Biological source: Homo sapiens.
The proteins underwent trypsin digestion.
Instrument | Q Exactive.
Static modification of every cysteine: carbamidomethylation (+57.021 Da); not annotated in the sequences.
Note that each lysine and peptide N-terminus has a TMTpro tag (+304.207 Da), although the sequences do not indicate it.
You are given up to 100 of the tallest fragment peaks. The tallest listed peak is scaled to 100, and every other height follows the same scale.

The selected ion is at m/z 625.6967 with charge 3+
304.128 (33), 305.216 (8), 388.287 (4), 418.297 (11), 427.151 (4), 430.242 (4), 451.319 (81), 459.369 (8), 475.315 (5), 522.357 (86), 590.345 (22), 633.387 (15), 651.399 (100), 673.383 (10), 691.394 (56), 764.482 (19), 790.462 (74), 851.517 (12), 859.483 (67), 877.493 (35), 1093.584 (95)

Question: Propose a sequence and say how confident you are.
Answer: IGDTVSFSIEAK, 99%

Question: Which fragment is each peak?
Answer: y3 (651.399), b8-18 (1093.584), y2 (522.357), y1 (451.319), b5 (790.462), b6-18 (859.483), b4 (691.394), b6 (877.493), b3 (590.345), y4 (764.482), y3-18 (633.387), y5 (851.517), b1 (418.297), b4-18 (673.383), cleaved tag (305.216), b2 (475.315)